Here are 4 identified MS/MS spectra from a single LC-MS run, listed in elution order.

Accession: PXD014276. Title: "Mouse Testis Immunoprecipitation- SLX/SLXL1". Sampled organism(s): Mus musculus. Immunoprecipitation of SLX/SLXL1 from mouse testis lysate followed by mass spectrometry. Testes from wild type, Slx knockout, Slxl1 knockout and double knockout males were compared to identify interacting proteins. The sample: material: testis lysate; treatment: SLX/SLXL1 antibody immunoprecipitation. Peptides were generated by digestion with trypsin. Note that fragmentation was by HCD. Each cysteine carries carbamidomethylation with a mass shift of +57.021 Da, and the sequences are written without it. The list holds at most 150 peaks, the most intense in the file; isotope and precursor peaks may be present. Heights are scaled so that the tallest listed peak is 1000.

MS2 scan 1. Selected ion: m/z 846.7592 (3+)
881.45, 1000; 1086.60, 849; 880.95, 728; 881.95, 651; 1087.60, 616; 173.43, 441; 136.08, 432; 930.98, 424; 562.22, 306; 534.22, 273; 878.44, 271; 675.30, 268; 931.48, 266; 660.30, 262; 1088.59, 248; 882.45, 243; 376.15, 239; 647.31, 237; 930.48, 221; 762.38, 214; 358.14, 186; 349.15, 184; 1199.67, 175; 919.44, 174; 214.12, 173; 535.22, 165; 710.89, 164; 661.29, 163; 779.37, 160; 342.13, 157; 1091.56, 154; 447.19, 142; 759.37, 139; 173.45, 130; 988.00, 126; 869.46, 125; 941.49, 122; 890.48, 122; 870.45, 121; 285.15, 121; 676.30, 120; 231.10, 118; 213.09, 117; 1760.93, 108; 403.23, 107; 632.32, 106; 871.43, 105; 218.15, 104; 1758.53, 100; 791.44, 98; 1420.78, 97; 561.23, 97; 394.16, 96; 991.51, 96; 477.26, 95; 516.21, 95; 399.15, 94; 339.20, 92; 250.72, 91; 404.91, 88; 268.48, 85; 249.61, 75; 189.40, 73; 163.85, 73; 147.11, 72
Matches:
1. ETYANVVPEDGYLPVKGEVCVAK as its M+1 isotope - almost certain, 99%
Modified residues: only the fixed ones | Neutral mass: 2537.256 Da (M+1 peak)
Peaks accounted for:
136.08  imm(Y)
147.11  y1
213.09  b2-H2O
214.12  int(NV)
218.15  y2
231.10  b2
285.15  int(ANV)
342.13  int(PED)
349.15  int(YAN)
376.15  b3-H2O
394.16  b3
399.15  int(PEDG)
447.19  b4-H2O
477.26  y4
561.23  b5-H2O
562.22  b5-NH3
660.30  b6-H2O
661.29  b6-NH3
759.37  b7-H2O
762.38  y7
880.95  y16++
881.45  y16++ 13C
881.95  y16++ 13C2
882.45  y16++ 13C3
890.48  y8
930.48  y17++
930.98  y17++ 13C
931.48  y17++ 13C2
1086.60  y10
1087.60  y10 13C
1088.59  y10 13C2
1199.67  y11

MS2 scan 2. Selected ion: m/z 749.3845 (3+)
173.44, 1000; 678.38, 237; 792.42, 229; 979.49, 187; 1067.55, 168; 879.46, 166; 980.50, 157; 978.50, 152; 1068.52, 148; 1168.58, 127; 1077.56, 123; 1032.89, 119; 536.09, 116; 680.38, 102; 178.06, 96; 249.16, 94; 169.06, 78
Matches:
1. APPLNEGLADVTSTSNPASYIK as its M+1 isotope - highly likely, 90%
Modified residues: none | Neutral mass: 2245.132 Da (M+1 peak)
Peaks accounted for:
678.38  y6
792.42  b8
879.46  y8
978.50  b10
979.49  b10 13C
980.50  b10 13C2
1067.55  y10
1077.56  b11
1168.58  y11

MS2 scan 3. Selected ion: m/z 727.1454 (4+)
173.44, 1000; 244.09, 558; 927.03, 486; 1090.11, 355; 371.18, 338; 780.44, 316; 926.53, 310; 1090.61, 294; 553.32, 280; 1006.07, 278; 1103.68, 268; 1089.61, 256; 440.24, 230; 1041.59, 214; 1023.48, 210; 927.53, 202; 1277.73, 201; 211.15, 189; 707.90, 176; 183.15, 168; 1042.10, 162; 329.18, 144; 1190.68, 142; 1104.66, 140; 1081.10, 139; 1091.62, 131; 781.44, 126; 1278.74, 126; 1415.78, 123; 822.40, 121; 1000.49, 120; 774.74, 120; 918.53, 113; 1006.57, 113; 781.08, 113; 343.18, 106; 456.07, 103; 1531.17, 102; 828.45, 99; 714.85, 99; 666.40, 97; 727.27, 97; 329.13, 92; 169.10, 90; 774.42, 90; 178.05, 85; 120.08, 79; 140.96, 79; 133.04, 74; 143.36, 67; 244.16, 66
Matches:
1. AGDLPLCPASAPVLQHSSPLLNIIQHR as its M+1 isotope - highly likely, 90%
Modified residues: only the fixed ones | Neutral mass: 2904.552 Da (M+1 peak)
Peaks accounted for:
133.04  imm(C(cam))
244.09  b3
329.13  int(CPA)
371.18  int(PLC)
440.24  y3
553.32  y4
666.40  y5
707.90  y12++
780.44  y6
781.44  y6 13C
926.53  y16++
927.03  y16++ 13C
927.53  y16++ 13C2
1081.10  y20-NH3++
1089.61  y20++
1090.11  y20++ 13C
1090.61  y20++ 13C2
1103.68  y9
1190.68  y10
1277.73  y11
1278.74  y11 13C

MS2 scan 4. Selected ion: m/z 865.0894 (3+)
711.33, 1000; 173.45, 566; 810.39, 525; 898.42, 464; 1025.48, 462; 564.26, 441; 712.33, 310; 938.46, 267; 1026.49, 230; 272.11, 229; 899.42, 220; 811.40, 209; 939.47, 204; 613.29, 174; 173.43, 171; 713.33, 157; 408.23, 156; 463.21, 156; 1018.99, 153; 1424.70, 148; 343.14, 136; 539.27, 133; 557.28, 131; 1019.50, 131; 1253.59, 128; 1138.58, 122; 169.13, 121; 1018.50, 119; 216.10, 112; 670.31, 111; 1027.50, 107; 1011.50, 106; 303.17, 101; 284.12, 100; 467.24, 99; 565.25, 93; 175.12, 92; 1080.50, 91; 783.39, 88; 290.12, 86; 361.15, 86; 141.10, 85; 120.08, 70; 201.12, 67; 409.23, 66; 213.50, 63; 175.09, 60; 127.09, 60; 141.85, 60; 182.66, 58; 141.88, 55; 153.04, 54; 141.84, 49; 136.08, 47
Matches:
1. AMSAPVPGESLEGLDLSQVFTCQR as its M+1 isotope - almost certain, 99%
Modified residues: only the fixed ones | Neutral mass: 2592.246 Da (M+1 peak)
Peaks accounted for:
120.08  imm(F)
175.09  a2
175.12  y1
201.12  int(SL)
216.10  int(SQ)
272.11  b3-H2O
284.12  int(PGE)
290.12  b3
303.17  y2
343.14  b4-H2O
361.15  b4
463.21  y3
539.27  b6-H2O
557.28  b6
564.26  y4
613.29  int(PGESLE)
711.33  y5
712.33  y5 13C
713.33  y5 13C2
810.39  y6
811.40  y6 13C
938.46  y7
939.47  y7 13C
1018.50  y18++
1018.99  y18++ 13C
1025.48  y8
1026.49  y8 13C
1027.50  y8 13C2
1138.58  y9
1253.59  y10